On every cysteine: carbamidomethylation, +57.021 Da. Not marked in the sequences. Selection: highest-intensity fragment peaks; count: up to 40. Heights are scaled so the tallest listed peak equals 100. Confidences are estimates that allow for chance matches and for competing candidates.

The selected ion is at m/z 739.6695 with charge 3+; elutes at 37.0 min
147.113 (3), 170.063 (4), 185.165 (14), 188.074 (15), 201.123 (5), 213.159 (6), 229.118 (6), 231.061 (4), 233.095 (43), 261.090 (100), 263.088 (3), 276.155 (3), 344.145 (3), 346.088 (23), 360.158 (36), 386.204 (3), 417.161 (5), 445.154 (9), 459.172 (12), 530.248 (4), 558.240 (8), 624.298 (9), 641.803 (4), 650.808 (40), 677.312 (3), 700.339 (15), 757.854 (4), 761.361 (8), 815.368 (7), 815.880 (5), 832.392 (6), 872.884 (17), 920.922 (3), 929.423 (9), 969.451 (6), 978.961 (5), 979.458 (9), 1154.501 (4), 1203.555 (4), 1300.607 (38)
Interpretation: MEVIDDDVPSFHAHGYQEK
Posterior probability: 99%
Molecular formula: C97H141N25O33S
Calculated monoisotopic mass: 2215.9844 Da
Precursor error: +1.0 ppm
Explained intensity: 90%
Cleavages seen: 14 of 18
Protein match: Beta-crystallin B2 (CRYBB2, P02522)
Precursor neutral mass: 2215.987 Da
Residues the ladder does not order: M1-E2, S10-F11, G15-Q17
Fragment annotation:
147.113 3 y1
170.063 4 ?
185.165 14 int(VI-CO)
188.074 15 ?
201.123 5 int(EV-CO)
213.159 6 int(VI)
229.118 6 int(EV)
231.061 4 int(DD)
233.095 43 a2
261.090 100 b2
263.088 3 ?
276.155 3 y2
344.145 3 int(IDD)
346.088 23 int(DDD)
360.158 36 b3
386.204 3 y3-H2O
417.161 5 ?
445.154 9 int(DDDV)
459.172 12 int(IDDD)
530.248 4 ?
558.240 8 ?
624.298 9 y5
641.803 4 y11-H2O^2
650.808 40 y11^2
677.312 3 int(PSFHAH)
700.339 15 y12^2
757.854 4 y13^2
761.361 8 y6
815.368 7 y14^2
815.880 5 ?
832.392 6 y7
872.884 17 y15^2
920.922 3 ?
929.423 9 y16^2
969.451 6 y8
978.961 5 y17^2
979.458 9 y17^2 isotope
1154.501 4 ?
1203.555 4 y10
1300.607 38 y11

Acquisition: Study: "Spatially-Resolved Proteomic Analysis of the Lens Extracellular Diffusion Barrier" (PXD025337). Sample origin: Bos taurus. Sample conditions: material: lens cortex (laser capture microdissected). Cleavage enzyme: trypsin. Spectra were acquired by HCD fragmentation; the instrument was Q Exactive Plus.